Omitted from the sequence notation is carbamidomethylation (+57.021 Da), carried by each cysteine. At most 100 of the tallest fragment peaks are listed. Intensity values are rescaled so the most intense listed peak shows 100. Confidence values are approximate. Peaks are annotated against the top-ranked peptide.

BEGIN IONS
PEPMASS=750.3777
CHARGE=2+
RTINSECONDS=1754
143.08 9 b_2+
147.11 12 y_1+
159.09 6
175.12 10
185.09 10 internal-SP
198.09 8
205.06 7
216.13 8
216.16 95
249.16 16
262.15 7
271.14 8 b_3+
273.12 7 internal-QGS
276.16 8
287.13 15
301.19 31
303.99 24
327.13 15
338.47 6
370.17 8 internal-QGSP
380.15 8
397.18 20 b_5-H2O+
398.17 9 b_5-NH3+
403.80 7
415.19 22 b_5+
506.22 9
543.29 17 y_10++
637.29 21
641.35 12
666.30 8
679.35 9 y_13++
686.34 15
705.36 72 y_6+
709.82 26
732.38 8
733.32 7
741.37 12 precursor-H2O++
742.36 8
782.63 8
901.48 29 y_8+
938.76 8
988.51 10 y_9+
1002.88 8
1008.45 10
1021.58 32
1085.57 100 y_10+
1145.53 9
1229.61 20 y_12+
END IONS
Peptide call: AAQGSPSPVPSM[Oxidation]VQK
Estimated confidence: 99%
Could also be: none in contention
PTMs: oxidation on M12
Monoisotopic mass: 1498.7450 Da
Precursor error: -2.8 ppm
Bond coverage: 7 of 14
From protein: Nuclear pore complex protein Nup214 (NUP214, F1MH31)
Protein positions: 697-711
Organism: Bos taurus
Observed mass: 1498.741 Da
Order not fixed by the main ion series: G4-S5, P8-V9, P10-Q14

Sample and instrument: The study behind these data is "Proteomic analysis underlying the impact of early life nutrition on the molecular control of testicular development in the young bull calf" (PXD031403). organism=Bos taurus. enzyme=trypsin. Instrument used: Q Exactive. Fragmentation used: HCD.